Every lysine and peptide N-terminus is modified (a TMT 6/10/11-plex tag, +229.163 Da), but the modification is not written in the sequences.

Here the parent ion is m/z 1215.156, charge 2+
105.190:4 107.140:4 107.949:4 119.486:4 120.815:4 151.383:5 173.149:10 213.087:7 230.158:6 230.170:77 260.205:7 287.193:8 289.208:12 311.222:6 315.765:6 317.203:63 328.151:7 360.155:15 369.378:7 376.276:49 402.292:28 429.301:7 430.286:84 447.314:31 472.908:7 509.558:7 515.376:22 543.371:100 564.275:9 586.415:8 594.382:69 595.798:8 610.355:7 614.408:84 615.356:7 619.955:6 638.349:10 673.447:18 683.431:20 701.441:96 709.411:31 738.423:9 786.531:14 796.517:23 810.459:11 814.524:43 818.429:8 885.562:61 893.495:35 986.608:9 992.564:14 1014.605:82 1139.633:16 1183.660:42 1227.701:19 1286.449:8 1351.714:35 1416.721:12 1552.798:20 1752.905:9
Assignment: SLLASLAEPDFVM[Oxidation]TDFAK
Estimated probability: 99%
Modified residues: oxidation on M13 | Chemical formula: C105[13C]8H179N21[15N]2O33S | Theoretical neutral mass: 2428.2965 Da | Intensity explained: 81% | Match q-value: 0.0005 | Observed mass: 2428.297 Da | Residues the ladder does not order: P9-M13
Annotation: 213.087 = int PD, 230.170 = whole tag, 289.208 = a1, 317.203 = b1, 360.155 = int PDF, 376.276 = y1, 402.292 = a2, 429.301 = y2-H2O, 430.286 = b2, 447.314 = y2, 515.376 = a3, 543.371 = b3, 586.415 = a4, 594.382 = y3, 614.408 = b4, 673.447 = a5, 683.431 = b5-H2O, 701.441 = b5, 709.411 = y4, 786.531 = a6, 796.517 = b6-H2O, 810.459 = y5, 814.524 = b6, 885.562 = b7, 893.495 = y6-CH4SO, 986.608 = a8, 992.564 = y7-CH4SO, 1014.605 = b8, 1139.633 = y8-CH4SO, 1351.714 = y10-CH4SO

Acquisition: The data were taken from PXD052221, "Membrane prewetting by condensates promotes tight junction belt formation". The sample under study is from Canis lupus familiaris. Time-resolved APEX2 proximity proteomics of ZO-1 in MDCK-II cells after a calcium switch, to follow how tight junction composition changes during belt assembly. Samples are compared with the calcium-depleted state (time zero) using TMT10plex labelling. Protein digestion was performed with trypsin. Data were collected on Orbitrap Fusion Lumos.